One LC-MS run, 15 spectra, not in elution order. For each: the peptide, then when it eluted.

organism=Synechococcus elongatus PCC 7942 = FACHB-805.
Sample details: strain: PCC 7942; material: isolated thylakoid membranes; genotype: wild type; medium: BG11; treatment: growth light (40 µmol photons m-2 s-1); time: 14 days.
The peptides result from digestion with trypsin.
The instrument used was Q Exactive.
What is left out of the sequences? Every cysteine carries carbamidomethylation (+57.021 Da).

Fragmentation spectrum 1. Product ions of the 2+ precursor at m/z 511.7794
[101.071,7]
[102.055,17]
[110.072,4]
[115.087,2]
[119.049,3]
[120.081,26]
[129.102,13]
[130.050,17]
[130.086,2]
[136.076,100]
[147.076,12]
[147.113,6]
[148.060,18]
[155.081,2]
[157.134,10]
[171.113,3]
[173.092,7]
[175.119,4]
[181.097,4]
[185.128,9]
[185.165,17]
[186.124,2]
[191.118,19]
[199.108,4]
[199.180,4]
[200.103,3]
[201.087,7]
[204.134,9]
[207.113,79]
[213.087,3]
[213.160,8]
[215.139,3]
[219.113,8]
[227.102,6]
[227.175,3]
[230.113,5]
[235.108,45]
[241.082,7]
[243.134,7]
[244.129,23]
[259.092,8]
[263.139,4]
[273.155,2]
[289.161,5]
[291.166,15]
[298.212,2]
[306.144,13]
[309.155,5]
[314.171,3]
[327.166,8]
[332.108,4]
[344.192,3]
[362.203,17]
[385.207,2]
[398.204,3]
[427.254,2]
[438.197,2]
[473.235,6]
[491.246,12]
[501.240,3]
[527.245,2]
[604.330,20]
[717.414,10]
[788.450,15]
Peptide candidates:
1. AYAIIEASGK - 99%
Ions assigned:
147.11  y1
204.13  y2
291.17  y3
362.20  y4
491.25  y5
604.33  y6
717.41  y7
788.45  y8
235.11  b2
306.14  b3
129.10  y1-18
130.09  y1-17
186.12  y2-18
273.16  y3-18
344.19  y4-18
473.24  y5-18
207.11  a2
157.13  int. AI-28
173.09  int. EA-28
185.13  int. AI
199.18  int. II-28
201.09  int. EA
215.14  int. IE-28
227.18  int. II
243.13  int. IE
298.21  int. AII
314.17  int. IEA
427.25  int. AIIE
102.06  immonium E
136.08  immonium Y
Elution time: 35.8 minutes

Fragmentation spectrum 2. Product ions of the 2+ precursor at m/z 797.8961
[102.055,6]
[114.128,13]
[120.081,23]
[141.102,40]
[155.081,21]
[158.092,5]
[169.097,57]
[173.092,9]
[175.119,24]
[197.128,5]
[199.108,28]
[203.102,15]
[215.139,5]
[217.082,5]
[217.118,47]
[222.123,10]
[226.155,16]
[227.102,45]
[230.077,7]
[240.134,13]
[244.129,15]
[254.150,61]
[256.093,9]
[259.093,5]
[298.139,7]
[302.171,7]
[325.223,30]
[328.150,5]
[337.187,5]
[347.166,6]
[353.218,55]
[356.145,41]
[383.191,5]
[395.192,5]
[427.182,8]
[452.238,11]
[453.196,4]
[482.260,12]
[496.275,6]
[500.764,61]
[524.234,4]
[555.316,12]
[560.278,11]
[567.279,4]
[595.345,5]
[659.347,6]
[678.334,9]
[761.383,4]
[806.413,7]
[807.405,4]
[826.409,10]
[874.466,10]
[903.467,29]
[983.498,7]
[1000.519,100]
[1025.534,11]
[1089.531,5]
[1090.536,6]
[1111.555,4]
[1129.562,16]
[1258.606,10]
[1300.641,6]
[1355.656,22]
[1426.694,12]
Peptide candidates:
1. APAPEEPPFVNVGDR - 99%
Ions assigned:
175.12  y1
347.17  y3
560.28  y5
659.35  y6
806.41  y7
903.47  y8
452.24  y8(2+)
1000.52  y9
500.76  y9(2+)
1129.56  y10
1258.61  y11
1355.66  y12
678.33  y12(2+)
1426.69  y13
169.10  b2
240.13  b3
337.19  b4
158.09  y1-17
983.50  y9-17
1111.56  y10-18
222.12  b3-18
141.10  a2
199.11  int. PE-28
227.10  int. PE
259.09  int. EE
298.14  int. APE
356.15  int. PEE
395.19  int. PAPE
427.18  int. APEE
453.20  int. PEEP
524.23  int. PAPEE
102.06  immonium E
120.08  immonium F
Elution time: 47.9 minutes

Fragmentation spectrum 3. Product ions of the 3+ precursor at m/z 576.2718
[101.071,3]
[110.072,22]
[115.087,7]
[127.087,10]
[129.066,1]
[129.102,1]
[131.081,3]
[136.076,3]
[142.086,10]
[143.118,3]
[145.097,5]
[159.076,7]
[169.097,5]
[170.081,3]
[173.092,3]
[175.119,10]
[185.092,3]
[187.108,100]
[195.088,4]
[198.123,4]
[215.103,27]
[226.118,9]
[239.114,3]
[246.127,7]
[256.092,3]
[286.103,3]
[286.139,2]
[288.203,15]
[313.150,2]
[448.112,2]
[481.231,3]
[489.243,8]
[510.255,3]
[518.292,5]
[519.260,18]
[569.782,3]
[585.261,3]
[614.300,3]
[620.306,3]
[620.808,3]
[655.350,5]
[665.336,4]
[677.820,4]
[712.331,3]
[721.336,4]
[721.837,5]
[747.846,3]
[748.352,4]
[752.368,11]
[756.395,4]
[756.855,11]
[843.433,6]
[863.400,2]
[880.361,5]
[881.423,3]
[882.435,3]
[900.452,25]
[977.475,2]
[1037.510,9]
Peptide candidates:
1. DVASDTTHGSTHTELR - 99%
Ions assigned:
175.12  y1
288.20  y2
518.29  y4
655.35  y5
756.40  y6
843.43  y7
900.45  y8
1037.51  y9
519.26  y9(2+)
569.78  y10(2+)
620.31  y11(2+)
677.82  y12(2+)
721.34  y13(2+)
756.86  y14(2+)
215.10  b2
286.14  b3
882.44  y8-18
510.26  y9-18(2+)
712.33  y13-18(2+)
747.85  y14-18(2+)
187.11  a2
131.08  int. AS-28
159.08  int. AS
195.09  int. HG
239.11  int. TH
110.07  immonium H
620.81  y11(2+) 13C
721.84  y13(2+) 13C
748.35  y14-18(2+) 13C
Elution time: 23.9 minutes

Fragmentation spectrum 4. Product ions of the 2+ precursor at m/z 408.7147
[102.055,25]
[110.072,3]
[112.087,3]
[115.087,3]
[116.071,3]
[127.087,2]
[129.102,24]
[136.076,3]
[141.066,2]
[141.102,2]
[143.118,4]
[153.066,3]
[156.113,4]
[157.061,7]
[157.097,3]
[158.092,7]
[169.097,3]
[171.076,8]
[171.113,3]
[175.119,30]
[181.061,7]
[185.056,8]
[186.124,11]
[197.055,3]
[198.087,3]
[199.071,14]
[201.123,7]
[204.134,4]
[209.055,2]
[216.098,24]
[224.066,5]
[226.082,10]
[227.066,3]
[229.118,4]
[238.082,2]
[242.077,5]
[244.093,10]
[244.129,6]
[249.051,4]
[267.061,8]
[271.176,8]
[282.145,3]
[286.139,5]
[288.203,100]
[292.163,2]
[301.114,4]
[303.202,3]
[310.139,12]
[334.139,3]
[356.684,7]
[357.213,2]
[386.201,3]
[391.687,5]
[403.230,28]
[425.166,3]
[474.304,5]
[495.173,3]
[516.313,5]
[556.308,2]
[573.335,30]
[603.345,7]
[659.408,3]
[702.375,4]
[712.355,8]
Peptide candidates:
1. NEGIDLR - 99%
Ions assigned:
175.12  y1
288.20  y2
403.23  y3
516.31  y4
573.34  y5
702.38  y6
244.09  b2
301.11  b3
158.09  y1-17
271.18  y2-17
386.20  y3-17
556.31  y5-17
226.08  b2-18
227.07  b2-17
216.10  a2
143.12  int. GI-28
171.11  int. GI
201.12  int. ID-28
229.12  int. ID
286.14  int. GID
102.06  immonium E
112.09  immonium R-17
Elution time: 30.1 minutes

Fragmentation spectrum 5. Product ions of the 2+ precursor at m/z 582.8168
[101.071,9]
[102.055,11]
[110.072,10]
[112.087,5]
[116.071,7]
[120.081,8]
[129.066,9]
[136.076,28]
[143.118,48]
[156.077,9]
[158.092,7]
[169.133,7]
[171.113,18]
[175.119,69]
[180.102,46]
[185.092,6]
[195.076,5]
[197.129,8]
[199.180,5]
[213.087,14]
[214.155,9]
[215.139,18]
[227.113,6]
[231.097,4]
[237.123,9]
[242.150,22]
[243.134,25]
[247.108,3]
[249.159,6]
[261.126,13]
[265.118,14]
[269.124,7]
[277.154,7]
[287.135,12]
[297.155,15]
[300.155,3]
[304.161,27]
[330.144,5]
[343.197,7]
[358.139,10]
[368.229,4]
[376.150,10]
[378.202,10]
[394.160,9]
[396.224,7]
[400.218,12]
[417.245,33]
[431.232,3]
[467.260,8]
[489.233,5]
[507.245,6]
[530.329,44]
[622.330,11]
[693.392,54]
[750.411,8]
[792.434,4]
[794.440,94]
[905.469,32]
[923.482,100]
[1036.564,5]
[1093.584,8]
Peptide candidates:
1. AGIETYLIER - 99%
Ions assigned:
175.12  y1
304.16  y2
417.25  y3
530.33  y4
693.39  y5
794.44  y6
923.48  y7
1036.56  y8
1093.58  y9
129.07  b2
242.15  b3
158.09  y1-17
287.14  y2-17
400.22  y3-17
905.47  y7-18
101.07  a2
214.16  a3
143.12  int. GI-28
171.11  int. GI
213.09  int. ET-18
215.14  int. IE-28
231.10  int. ET
237.12  int. TY-28
243.13  int. IE
247.11  int. TY-18
249.16  int. YL-28
265.12  int. TY
277.15  int. YL
300.16  int. GIE
376.15  int. ETY-18
378.20  int. TYL
394.16  int. ETY
507.25  int. IETY
102.06  immonium E
112.09  immonium R-17
136.08  immonium Y
Elution time: 50.9 minutes

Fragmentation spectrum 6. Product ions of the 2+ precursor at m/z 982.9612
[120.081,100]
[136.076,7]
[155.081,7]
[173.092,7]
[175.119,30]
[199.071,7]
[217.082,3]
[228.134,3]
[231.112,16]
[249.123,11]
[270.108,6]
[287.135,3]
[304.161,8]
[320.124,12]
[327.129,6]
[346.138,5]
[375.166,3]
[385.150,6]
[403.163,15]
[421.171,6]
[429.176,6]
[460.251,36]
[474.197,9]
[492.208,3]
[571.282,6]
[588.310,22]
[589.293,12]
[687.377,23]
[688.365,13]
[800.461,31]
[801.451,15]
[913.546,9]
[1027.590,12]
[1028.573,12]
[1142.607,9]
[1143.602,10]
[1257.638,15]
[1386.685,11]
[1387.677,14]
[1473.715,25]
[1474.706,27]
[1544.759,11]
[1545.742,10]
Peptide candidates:
1. GDFTASEDDNIIVQGVER - 99%
Ions assigned:
175.12  y1
304.16  y2
460.25  y4
588.31  y5
687.38  y6
800.46  y7
913.55  y8
1027.59  y9
1142.61  y10
1257.64  y11
1386.69  y12
1473.72  y13
1544.76  y14
320.12  b3
421.17  b4
492.21  b5
287.14  y2-17
571.28  y5-17
403.16  b4-18
474.20  b5-18
155.08  int. TA-18
173.09  int. TA
199.07  int. SE-18
217.08  int. SE
228.13  int. NI
231.11  int. FT-18
249.12  int. FT
120.08  immonium F
1143.60  y10 13C
1387.68  y12 13C
1474.71  y13 13C
Elution time: 55.4 minutes

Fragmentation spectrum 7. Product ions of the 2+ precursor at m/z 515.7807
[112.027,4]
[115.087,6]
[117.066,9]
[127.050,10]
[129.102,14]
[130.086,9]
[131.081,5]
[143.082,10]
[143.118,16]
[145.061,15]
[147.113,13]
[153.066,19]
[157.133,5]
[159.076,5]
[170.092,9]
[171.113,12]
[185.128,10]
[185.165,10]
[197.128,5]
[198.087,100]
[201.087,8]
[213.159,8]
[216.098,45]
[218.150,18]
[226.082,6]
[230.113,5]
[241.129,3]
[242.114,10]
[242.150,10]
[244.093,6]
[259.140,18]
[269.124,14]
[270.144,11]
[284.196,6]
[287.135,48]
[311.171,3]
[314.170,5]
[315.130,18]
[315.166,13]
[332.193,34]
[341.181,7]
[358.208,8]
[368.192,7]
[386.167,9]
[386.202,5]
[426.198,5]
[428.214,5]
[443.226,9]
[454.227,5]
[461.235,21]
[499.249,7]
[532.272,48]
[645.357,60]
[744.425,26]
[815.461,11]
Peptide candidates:
1. GSAAVLAENAK - 99%
Ions assigned:
147.11  y1
218.15  y2
332.19  y3
461.24  y4
532.27  y5
645.36  y6
744.43  y7
815.46  y8
145.06  b2
216.10  b3
287.14  b4
386.20  b5
129.10  y1-18
130.09  y1-17
315.17  y3-17
443.23  y4-18
127.05  b2-18
198.09  b3-18
269.12  b4-18
368.19  b5-18
117.07  a2
259.14  a4
358.21  a5
115.09  int. AA-28
131.08  int. SA-28
143.08  int. AA
143.12  int. AV-28
157.13  int. LA-28
159.08  int. SA
171.11  int. AV
185.13  int. LA
185.17  int. VL-28
201.09  int. AE
213.16  int. VL
226.08  int. EN-18
230.11  int. SAA
242.15  int. AAV
244.09  int. EN
284.20  int. AVL
314.17  int. LAE
315.13  int. AEN
386.17  int. AENA
428.21  int. LAEN
Elution time: 26.0 minutes

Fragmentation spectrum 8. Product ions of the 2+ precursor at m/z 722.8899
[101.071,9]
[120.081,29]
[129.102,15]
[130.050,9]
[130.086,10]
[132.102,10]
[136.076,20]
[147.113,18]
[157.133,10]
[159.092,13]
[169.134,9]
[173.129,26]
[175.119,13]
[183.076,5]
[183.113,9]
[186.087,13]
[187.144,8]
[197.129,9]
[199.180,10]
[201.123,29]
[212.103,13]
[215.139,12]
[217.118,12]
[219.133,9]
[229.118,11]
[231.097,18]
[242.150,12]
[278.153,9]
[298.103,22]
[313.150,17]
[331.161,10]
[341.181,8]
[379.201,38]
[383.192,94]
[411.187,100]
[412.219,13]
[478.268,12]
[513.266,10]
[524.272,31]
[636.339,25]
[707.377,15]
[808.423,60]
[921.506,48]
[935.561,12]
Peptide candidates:
1. [-17.0265]-QADLLITAGTVTMK - 99%
Ions assigned:
147.11  y1
278.15  y2
379.20  y3
478.27  y4
636.34  y6
707.38  y7
808.42  y8
921.51  y9
183.08  b2
298.10  b3
411.19  b4
524.27  b5
129.10  y1-18
130.09  y1-17
383.19  a4
173.13  int. TV-28
183.11  int. TV-18
187.14  int. IT-28
197.13  int. IT-18
201.12  int. TV
215.14  int. IT
229.12  int. DL
331.16  int. TAGT
101.07  immonium Q
Elution time: 72.3 minutes

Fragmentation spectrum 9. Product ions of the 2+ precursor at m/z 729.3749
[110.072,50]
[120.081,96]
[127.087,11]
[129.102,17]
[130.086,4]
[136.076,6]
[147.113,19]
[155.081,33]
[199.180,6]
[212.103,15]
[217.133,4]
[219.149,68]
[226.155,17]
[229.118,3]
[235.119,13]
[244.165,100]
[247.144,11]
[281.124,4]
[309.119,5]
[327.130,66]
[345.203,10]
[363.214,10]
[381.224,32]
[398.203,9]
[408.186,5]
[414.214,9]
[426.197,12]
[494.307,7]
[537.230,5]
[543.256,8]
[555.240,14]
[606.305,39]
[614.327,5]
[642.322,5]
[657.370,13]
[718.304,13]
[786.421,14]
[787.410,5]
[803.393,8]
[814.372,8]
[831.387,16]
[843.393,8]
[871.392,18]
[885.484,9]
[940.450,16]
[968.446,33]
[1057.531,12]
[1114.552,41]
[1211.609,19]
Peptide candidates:
1. VFPGGDVEYLHPK - 99%
Ions assigned:
147.11  y1
244.17  y2
381.22  y3
494.31  y4
657.37  y5
786.42  y6
885.48  y7
1057.53  y9
1114.55  y10
1211.61  y11
606.31  y11(2+)
247.14  b2
129.10  y1-18
130.09  y1-17
226.16  y2-18
363.21  y3-18
219.15  a2
127.09  int. PG-28
155.08  int. PG
212.10  int. PGG
229.12  int. VE
235.12  int. HP
327.13  int. PGGD
414.21  int. YLH
426.20  int. PGGDV
543.26  int. EYLH
555.24  int. PGGDVE
110.07  immonium H
120.08  immonium F
136.08  immonium Y
Elution time: 44.4 minutes

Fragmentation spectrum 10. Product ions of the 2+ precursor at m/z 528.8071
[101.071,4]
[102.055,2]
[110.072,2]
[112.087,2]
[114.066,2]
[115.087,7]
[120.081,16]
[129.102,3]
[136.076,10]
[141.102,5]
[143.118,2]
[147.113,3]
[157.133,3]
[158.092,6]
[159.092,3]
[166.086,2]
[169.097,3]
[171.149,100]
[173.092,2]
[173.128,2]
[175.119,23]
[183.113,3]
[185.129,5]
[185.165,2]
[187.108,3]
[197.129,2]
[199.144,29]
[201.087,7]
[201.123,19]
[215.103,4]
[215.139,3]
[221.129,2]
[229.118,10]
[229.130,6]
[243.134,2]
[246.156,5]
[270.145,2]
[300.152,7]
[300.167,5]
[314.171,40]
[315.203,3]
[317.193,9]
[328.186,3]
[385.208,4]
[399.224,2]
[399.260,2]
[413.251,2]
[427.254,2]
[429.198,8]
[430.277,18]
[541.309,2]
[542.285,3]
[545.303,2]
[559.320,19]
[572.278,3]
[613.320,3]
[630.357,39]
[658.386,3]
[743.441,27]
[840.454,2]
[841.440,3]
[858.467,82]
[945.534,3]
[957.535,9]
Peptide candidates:
1. VVDLAELAAR - 99%
Ions assigned:
175.12  y1
246.16  y2
317.19  y3
430.28  y4
559.32  y5
630.36  y6
743.44  y7
858.47  y8
957.54  y9
199.14  b2
314.17  b3
427.25  b4
158.09  y1-17
229.13  y2-17
300.17  y3-17
413.25  y4-17
541.31  y5-18
840.45  y8-18
841.44  y8-17
171.15  a2
399.26  a4
157.13  int. LA-28
173.09  int. AE-28
185.13  int. LA
187.11  int. VD-28
201.09  int. AE
201.12  int. DL-28
215.10  int. VD
215.14  int. EL-28
229.12  int. DL
243.13  int. EL
328.19  int. VDL
385.21  int. AELA
399.22  int. VDLA
429.20  int. DLAE
102.06  immonium E
112.09  immonium R-17
Elution time: 49.9 minutes

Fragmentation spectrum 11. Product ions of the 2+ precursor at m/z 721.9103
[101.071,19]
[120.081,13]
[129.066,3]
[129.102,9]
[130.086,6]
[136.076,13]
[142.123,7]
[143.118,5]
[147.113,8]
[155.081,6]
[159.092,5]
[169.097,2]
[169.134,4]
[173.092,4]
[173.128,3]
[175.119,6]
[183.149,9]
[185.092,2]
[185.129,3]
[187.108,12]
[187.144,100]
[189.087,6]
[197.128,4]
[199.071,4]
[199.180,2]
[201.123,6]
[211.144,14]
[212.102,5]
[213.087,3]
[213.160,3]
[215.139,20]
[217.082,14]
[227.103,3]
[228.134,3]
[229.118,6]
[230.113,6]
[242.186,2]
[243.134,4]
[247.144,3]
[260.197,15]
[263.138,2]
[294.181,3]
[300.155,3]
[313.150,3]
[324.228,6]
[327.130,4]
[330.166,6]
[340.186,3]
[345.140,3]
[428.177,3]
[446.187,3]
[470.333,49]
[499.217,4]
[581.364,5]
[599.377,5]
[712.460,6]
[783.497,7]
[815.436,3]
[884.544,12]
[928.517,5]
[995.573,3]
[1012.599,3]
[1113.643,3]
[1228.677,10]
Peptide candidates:
1. TIDTQTALEPLLK - 99%
Ions assigned:
147.11  y1
260.20  y2
470.33  y4
599.38  y5
712.46  y6
783.50  y7
884.54  y8
1012.60  y9
1113.64  y10
1228.68  y11
215.14  b2
330.17  b3
129.10  y1-18
130.09  y1-17
242.19  y2-18
581.36  y5-18
995.57  y9-17
197.13  b2-18
187.14  a2
155.08  int. TA-18
173.09  int. TA
183.15  int. PL-28
185.13  int. AL
189.09  int. DT-28
199.07  int. DT-18
201.12  int. ID-28
211.14  int. PL
212.10  int. TQ-18
217.08  int. DT
227.10  int. EP
229.12  int. ID
230.11  int. TQ
243.13  int. LE
324.23  int. PLL
327.13  int. DTQ-18
340.19  int. LEP
345.14  int. DTQ
446.19  int. DTQT
101.07  immonium Q
Elution time: 56.0 minutes

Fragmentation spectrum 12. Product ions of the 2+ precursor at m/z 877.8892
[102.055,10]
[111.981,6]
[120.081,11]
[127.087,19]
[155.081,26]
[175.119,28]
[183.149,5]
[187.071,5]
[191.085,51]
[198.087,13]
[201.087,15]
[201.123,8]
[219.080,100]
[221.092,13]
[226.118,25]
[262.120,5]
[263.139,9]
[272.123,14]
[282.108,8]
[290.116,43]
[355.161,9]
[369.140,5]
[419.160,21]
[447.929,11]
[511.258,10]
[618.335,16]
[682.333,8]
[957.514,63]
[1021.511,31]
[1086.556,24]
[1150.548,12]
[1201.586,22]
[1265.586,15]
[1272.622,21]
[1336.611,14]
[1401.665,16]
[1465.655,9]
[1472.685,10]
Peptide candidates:
1. M[+15.9949]AAEADEPLEM[+15.9949]NFVR - 99%
Ions assigned:
175.12  y1
682.33  y5
1021.51  y8
511.26  y8(2+)
1150.55  y9
1265.59  y10
1336.61  y11
1465.66  y12
219.08  b2
290.12  b3
419.16  b4
618.34  y5-64
957.51  y8-64
1086.56  y9-64
1201.59  y10-64
1272.62  y11-64
1401.67  y12-64
155.08  b2-64
226.12  b3-64
355.16  b4-64
191.09  a2
262.12  a3
187.07  int. AD
201.09  int. AE
272.12  int. AAE
102.06  immonium E
120.08  immonium F
Elution time: 45.4 minutes

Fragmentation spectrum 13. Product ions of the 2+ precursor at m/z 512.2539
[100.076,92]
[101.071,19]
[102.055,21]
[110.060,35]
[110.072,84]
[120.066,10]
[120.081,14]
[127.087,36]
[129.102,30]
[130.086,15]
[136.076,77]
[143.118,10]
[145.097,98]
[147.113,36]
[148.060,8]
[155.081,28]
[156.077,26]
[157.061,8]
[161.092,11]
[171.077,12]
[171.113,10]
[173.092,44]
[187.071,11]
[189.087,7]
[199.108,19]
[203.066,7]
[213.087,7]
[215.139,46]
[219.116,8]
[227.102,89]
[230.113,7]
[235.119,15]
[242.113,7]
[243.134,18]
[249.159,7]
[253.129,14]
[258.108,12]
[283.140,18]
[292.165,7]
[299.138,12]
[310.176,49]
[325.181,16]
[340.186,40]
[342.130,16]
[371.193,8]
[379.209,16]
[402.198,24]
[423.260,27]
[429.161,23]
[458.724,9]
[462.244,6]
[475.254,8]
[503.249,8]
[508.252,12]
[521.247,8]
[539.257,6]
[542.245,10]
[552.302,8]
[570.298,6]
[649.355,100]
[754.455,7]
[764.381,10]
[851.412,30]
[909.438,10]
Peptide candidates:
1. ATSDPEIYK - 99%
Ions assigned:
147.11  y1
310.18  y2
423.26  y3
552.30  y4
649.36  y5
325.18  y5(2+)
764.38  y6
851.41  y7
173.09  b2
129.10  y1-18
130.09  y1-17
292.17  y2-18
155.08  b2-18
242.11  b3-18
145.10  a2
503.25  parent-18(2+)
340.19  int. PEI
342.13  int. DPE
429.16  int. SDPE
102.06  immonium E
136.08  immonium Y
Elution time: 26.5 minutes

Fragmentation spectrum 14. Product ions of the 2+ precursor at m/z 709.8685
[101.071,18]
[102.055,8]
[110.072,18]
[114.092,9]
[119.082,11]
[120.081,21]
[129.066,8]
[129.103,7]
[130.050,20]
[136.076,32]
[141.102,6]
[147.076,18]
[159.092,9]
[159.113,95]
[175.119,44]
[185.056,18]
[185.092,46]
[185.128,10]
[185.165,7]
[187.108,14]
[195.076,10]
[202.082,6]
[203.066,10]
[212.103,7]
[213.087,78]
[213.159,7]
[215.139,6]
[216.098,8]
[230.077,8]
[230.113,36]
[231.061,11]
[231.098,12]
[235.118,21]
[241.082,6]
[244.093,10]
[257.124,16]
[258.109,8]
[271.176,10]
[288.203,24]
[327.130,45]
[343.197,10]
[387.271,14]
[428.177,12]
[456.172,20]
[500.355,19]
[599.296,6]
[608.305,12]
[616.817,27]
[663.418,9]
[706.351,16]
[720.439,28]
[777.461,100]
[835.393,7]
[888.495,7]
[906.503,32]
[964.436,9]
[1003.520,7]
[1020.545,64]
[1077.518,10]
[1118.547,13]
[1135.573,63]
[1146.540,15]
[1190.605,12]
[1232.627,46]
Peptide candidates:
1. SVPDNEGGYLVIR - 99%
Ions assigned:
175.12  y1
288.20  y2
387.27  y3
500.36  y4
663.42  y5
720.44  y6
777.46  y7
906.50  y8
1020.55  y9
1135.57  y10
1232.63  y11
616.82  y11(2+)
187.11  b2
271.18  y2-17
888.50  y8-18
1003.52  y9-17
1118.55  y10-17
608.31  y11-17(2+)
159.11  a2
185.09  int. PD-28
185.17  int. LV-28
202.08  int. DN-28
213.09  int. PD
213.16  int. LV
216.10  int. NE-28
230.08  int. DN
244.09  int. NE
327.13  int. PDN
456.17  int. PDNE
102.06  immonium E
136.08  immonium Y
Elution time: 47.0 minutes

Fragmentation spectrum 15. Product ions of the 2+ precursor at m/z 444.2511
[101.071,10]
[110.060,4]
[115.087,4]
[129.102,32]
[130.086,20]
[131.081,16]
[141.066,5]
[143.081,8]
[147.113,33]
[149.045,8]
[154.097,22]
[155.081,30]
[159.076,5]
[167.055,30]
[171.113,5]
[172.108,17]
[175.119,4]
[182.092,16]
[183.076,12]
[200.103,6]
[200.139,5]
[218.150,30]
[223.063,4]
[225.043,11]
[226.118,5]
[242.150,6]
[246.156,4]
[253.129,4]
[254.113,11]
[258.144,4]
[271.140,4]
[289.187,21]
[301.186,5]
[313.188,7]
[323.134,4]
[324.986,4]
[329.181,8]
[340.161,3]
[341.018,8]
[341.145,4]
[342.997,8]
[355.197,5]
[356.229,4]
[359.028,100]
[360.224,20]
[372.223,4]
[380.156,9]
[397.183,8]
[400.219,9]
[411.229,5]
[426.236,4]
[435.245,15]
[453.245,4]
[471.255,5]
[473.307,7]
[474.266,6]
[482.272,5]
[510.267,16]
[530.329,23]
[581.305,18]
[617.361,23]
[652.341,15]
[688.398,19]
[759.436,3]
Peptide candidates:
1. QAASGLAAAK - 99%
Ions assigned:
147.11  y1
218.15  y2
289.19  y3
360.22  y4
473.31  y5
530.33  y6
617.36  y7
688.40  y8
759.44  y9
200.10  b2
271.14  b3
129.10  y1-18
130.09  y1-17
200.14  y2-18
182.09  b2-18
183.08  b2-17
253.13  b3-18
254.11  b3-17
340.16  b4-18
341.15  b4-17
397.18  b5-18
510.27  b6-18
581.31  b7-18
652.34  b8-18
101.07  a1
172.11  a2
435.25  parent-18(2+)
115.09  int. AA-28
131.08  int. AS-28
141.07  int. AS-18
143.08  int. AA
159.08  int. AS
171.11  int. GL
242.15  int. GLA
258.14  int. SGL
313.19  int. GLAA
329.18  int. ASGL
Elution time: 20.6 minutes